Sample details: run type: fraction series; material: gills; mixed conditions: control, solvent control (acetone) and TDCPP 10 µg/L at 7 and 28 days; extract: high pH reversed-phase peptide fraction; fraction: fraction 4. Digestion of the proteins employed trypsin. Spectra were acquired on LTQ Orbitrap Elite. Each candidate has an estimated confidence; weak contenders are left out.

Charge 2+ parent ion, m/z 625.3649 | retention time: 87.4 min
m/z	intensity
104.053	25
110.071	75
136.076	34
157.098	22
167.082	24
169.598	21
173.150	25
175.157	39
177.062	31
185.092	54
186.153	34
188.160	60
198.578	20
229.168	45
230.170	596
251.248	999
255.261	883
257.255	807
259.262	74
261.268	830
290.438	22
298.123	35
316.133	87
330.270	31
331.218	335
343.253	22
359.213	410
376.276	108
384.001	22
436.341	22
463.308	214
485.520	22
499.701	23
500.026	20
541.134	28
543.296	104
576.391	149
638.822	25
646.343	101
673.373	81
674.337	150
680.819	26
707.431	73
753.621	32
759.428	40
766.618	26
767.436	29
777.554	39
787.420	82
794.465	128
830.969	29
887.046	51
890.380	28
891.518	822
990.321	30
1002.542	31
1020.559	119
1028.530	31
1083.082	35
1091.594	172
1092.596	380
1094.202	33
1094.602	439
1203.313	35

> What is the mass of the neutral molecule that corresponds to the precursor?
It comes to 1248.715 Da, via (m/z − 1.00728) × 2.

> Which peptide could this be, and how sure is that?
* (+229.16)-EPSMISK(+229.16), probability 0.99

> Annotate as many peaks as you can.
376.28 [y1]; 463.31 [y2]; 576.39 [y3]; 707.43 [y4]; 794.47 [y5]; 891.52 [y6]; 359.21 [b1]; 543.30 [b3]; 674.34 [b4]; 787.42 [b5]; 331.22 [a1]; 646.34 [a4]; 759.43 [a5]; 298.12 [int. PSM-H2O]; 316.13 [int. PSM]; 104.05 [imm M]; 230.17 [intact tag]

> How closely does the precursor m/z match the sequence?
A theoretical m/z of 625.3650 puts the error at -0.1 ppm.

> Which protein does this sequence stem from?
Hemicentin (MGAL_10B052986, A0A8B6GHQ6), residues 3942 to 3948.